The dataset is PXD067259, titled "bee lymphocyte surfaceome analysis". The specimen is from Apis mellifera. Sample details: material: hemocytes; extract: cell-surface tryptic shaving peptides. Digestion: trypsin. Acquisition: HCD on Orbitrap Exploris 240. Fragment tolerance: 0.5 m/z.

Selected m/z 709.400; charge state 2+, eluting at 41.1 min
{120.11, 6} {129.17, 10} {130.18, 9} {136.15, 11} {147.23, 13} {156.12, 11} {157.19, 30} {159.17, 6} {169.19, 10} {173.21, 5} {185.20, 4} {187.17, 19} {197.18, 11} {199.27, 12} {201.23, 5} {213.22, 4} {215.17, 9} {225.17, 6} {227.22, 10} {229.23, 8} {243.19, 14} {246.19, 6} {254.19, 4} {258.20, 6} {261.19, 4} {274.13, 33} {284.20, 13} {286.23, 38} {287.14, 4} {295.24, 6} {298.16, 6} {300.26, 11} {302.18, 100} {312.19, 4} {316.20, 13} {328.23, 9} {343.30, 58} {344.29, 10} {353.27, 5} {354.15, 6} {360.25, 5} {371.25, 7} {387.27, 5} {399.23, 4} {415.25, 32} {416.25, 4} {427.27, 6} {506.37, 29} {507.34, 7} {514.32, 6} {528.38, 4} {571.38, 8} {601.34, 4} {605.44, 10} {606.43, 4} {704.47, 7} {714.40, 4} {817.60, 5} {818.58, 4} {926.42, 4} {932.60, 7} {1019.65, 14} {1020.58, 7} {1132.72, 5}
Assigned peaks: a2 or y1-H2O = 129.17; imm(Y) = 136.15; y1 = 147.23; b2 = 157.19; y2-NH3 = 229.23; y2 = 246.19; a3 = 258.20; b3 = 286.23; y3 = 343.30; a4 = 371.25; b4 = 399.23; y4 = 506.37; y4 M+1 = 507.34; b6 = 601.34; y5 = 605.44; y5 M+1 = 606.43; y6 = 704.47; b7 = 714.40; y7 = 817.60; y8 = 932.60; y9 = 1019.65; y9 M+1 = 1020.58; y10 = 1132.72
Possible sequences:
#1 VGELSDLVVYPVK [very high, 99%]
PTMs: none
Molecular formula: C66H108N14O20
Intensity explained: 40%
Bonds covered: 11 of 12
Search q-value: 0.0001
Protein match: Mitochondrial amidoxime reducing component 2 (LOC724919, A0A7M7MFW4)
Protein's organism: Apis mellifera